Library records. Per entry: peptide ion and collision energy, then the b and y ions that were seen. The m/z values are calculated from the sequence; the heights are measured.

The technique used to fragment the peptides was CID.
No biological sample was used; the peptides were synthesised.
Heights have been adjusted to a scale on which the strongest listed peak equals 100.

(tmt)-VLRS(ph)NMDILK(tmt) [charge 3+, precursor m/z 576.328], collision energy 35
299.716 (8) b3++
301.726 (4) y3++
329.239 (9) b1
359.239 (2) y4++
376.276 (51) y1
383.215 (15) b4++
440.236 (11) b5++
442.323 (7) b2
481.781 (5) y6++
489.360 (42) y2
505.756 (23) b6++
563.270 (100) b7++
565.280 (3) y7++
598.424 (2) b3
602.444 (65) y3
619.812 (35) b8++
643.331 (2) y8++
676.354 (12) b9++
699.872 (5) y9++
717.471 (28) y4
765.422 (2) b4
848.511 (7) y5
879.465 (2) b5
962.554 (8) y6
1010.506 (1) b6

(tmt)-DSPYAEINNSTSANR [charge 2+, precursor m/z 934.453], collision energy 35
289.162 (1) y2
345.197 (66) b1
360.199 (3) y3
432.229 (48) b2
447.231 (11) y4
529.282 (4) b3
548.279 (9) y5
635.311 (20) y6
692.345 (38) b4
718.842 (8) y13++
749.354 (23) y7
762.358 (14) y14++
763.382 (42) b5
863.397 (47) y8
892.425 (91) b6
976.481 (71) y9
1005.509 (42) b7
1105.523 (35) y10
1119.552 (27) b8
1176.560 (38) y11
1233.595 (22) b9
1320.627 (13) b10
1339.624 (16) y12
1421.675 (11) b11
1436.676 (96) y13
1508.707 (8) b12
1523.708 (100) y14
1579.744 (5) b13
1693.787 (20) b14

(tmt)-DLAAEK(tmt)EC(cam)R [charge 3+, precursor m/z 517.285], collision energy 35
175.119 (4) y1
335.150 (37) y2
345.197 (12) b1
411.229 (13) y4++
458.281 (6) b2
464.192 (2) y3
475.750 (3) y5++
511.269 (6) y6++
529.318 (9) b3
543.832 (21) b6++
546.787 (4) y7++
600.355 (6) b4
603.329 (26) y8++
608.353 (100) b7++
688.368 (20) b8++
729.398 (8) b5

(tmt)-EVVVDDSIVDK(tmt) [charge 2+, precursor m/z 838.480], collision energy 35
359.213 (33) b1
376.276 (90) y1
458.281 (58) b2
491.303 (22) y2
510.774 (3) y7++
557.350 (51) b3
560.308 (1) y8++
590.371 (27) y3
609.843 (3) y9++
656.418 (35) b4
659.377 (9) y10++
703.455 (10) y4
771.445 (100) b5
790.487 (87) y5
886.472 (80) b6
905.514 (63) y6
973.504 (19) b7
1020.541 (38) y7
1086.588 (16) b8
1119.609 (44) y8
1185.656 (19) b9
1218.678 (38) y9
1300.683 (66) b10
1317.746 (19) y10

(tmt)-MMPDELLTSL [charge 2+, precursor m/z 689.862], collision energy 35
219.134 (13) y2
320.182 (47) y3
361.211 (7) b1
433.266 (20) y4
492.251 (13) b2
546.350 (20) y5
589.304 (13) b3
675.392 (40) y6
833.373 (13) b5
946.458 (53) b6
1059.542 (100) b7
1160.589 (33) b8

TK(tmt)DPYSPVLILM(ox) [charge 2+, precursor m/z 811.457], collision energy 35
279.137 (3) y2
392.221 (1) y3
459.313 (1) b2
505.305 (2) y4
559.308 (14) b8++
604.374 (1) y5
615.850 (36) b9++
671.393 (9) b4
672.392 (100) b10++
701.427 (3) y6
728.934 (96) b11++
760.933 (1) y11++
788.459 (5) y7
921.488 (3) b6
1117.609 (6) b8
1230.693 (7) b9
1343.777 (8) b10
1456.861 (1) b11

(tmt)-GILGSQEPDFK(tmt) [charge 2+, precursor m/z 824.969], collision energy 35
287.192 (9) b1
376.276 (10) y1
400.276 (20) b2
513.360 (18) b3
523.344 (100) y2
570.381 (10) b4
638.371 (3) y3
657.413 (9) b5
735.424 (59) y4
785.472 (16) b6
864.466 (9) y5
914.514 (57) b7
992.525 (4) y6
1011.567 (1) b8
1079.557 (8) y7
1126.594 (78) b9
1136.578 (24) y8
1249.663 (15) y9
1273.663 (6) b10
1362.747 (2) y10